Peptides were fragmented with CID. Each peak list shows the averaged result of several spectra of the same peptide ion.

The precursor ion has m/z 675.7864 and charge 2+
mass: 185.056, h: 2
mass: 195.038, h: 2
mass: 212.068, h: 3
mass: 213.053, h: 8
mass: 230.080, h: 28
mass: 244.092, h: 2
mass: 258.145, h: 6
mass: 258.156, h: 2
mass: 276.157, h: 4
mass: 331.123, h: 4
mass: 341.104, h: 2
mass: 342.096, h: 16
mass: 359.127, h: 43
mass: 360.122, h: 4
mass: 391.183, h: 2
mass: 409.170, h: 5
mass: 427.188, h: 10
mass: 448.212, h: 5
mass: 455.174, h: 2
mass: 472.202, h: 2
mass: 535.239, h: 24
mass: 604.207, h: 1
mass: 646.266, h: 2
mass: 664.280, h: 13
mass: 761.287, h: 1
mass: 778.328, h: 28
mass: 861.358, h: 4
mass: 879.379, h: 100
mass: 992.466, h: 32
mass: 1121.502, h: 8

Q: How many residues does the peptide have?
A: Number of residues: 12.

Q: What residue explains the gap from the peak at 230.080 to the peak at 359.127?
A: The residue mass of glutamate (E) is 129.043, which matches the gap of 129.047.

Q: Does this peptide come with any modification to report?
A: No, there is none to report.

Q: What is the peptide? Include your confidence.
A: DNEITNESGDEK
Chance of being right: 99%

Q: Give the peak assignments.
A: 212.07 b(2)-H2O, 213.05 b(2)-NH3, 230.08 b(2), 244.09 int(NE), 258.15 y(2)-H2O, 276.16 y(2), 331.12 a(3), 341.10 b(3)-H2O, 342.10 b(3)-NH3, 359.13 b(3), 391.18 y(3), 448.21 y(4), 455.17 b(4)-NH3, 472.20 b(4), 535.24 y(5), 646.27 y(6)-H2O, 664.28 y(6), 761.29 y(7)-NH3, 778.33 y(7), 861.36 y(8)-H2O, 879.38 y(8), 992.47 y(9), 1121.50 y(10)

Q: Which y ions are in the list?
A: y2, y3, y4, y5, y6, y7, y8, y9 and y10.

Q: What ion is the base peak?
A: Assignment for m/z 879.379: y(8), i.e. the last 8 residues (TNESGDEK), charge 1+.

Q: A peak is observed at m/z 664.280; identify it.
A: m/z 664.280 is labelled y(6), which refers to the last 6 residues (ESGDEK), charge 1+.

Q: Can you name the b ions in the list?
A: b2, b3 and b4.